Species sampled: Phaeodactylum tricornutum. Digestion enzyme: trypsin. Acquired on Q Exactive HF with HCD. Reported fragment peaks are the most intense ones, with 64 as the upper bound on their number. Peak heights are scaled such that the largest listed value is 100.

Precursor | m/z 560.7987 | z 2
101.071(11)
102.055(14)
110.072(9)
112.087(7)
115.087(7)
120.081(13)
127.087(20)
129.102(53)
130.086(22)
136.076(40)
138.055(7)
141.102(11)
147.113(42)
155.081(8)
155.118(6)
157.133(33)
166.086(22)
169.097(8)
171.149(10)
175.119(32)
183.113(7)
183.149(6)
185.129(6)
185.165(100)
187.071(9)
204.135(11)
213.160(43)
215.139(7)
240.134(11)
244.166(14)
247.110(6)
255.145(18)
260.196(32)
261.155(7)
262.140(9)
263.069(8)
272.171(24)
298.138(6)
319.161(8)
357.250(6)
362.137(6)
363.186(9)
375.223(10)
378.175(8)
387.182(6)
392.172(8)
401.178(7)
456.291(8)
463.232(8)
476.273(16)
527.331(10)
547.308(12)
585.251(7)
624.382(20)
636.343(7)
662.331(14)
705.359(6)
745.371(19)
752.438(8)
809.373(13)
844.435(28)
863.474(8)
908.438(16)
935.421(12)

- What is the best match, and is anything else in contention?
  IVVM(ox)DATDLK
How sure: very high
Also possible: nothing close

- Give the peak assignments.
    129.102 y1-18
  130.086 y1-17
  147.113 y1
  185.165 a2
  213.160 b2
  260.196 y2
  362.137 internal-VM(ox)D
  375.223 y3
  476.273 y4
  547.308 y5
  662.331 y6
  745.371 y7-64
  809.373 y7
  844.435 y8-64
  908.438 y8

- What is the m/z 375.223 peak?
  For m/z 375.223, the assignment is y3: the last 3 residues (DLK), charge 1+.